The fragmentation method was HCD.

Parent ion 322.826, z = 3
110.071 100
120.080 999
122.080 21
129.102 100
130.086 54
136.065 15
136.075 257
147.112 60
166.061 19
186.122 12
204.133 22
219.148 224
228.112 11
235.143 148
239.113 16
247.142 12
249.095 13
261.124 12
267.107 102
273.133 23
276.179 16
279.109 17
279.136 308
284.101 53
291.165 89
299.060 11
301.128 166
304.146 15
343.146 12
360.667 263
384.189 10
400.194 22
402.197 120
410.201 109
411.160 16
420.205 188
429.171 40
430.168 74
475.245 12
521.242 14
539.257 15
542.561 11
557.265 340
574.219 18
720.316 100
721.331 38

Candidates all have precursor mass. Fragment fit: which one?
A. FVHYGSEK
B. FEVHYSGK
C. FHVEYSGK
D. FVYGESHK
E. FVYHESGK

Candidate E, FVYHESGK.

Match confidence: very high, 99%
Interpreted peaks:
147.112,y_1
204.133,y_2
291.165,y_3
420.205,y_4
557.265,y_5
279.136,y_5++
360.667,y_6++
247.142,b_2
410.201,b_3
129.102,y_1-H2O
130.086,y_1-NH3
186.122,y_2-H2O
402.197,y_4-H2O
539.257,y_5-H2O
219.148,a_2
239.113,internal HE-CO
249.095,internal HE-H2O
267.107,internal HE
273.133,internal YH-CO
301.128,internal YH
400.194,internal VYH
411.160,internal HESG
430.168,internal YHE
110.071,immonium H
120.080,immonium F
136.075,immonium Y